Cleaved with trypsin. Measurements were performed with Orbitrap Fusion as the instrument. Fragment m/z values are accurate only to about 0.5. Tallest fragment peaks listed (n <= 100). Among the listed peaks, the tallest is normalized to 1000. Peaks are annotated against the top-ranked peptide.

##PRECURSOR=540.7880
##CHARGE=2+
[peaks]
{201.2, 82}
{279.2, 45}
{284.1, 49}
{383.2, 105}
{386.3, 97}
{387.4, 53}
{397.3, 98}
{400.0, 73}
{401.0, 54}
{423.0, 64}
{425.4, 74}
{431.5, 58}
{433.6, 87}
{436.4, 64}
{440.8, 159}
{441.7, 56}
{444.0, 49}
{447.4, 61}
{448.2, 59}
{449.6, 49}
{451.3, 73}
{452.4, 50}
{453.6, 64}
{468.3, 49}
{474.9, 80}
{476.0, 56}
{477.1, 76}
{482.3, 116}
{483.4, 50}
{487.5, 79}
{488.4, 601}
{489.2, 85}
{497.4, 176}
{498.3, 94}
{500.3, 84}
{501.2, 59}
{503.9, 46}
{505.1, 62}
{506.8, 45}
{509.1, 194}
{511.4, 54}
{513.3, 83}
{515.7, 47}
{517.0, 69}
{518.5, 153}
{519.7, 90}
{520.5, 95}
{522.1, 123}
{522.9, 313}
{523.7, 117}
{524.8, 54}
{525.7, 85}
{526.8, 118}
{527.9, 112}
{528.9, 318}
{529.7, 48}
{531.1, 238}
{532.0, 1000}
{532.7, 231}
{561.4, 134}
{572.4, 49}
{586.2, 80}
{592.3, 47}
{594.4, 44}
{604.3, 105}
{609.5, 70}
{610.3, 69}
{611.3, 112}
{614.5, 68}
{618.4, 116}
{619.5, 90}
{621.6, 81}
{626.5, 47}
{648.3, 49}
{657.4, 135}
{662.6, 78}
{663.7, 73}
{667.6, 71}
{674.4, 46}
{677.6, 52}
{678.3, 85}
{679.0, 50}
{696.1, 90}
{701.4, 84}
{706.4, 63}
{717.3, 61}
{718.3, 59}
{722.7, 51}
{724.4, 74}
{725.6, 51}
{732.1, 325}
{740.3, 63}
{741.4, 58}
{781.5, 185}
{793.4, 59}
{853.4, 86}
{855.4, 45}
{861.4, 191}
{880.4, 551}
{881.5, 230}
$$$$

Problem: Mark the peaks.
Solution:
ion	m/z
y5	604.3
y6	717.3
y7	880.4
y7(2+)	440.8
b2	201.2
b5	592.3
b6	706.4
b7	793.4
precursor-H2O(2+)	532.0
y7 13C	881.5

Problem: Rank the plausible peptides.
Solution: TVYLDNSLR 0.99

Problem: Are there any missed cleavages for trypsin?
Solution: No missed sites.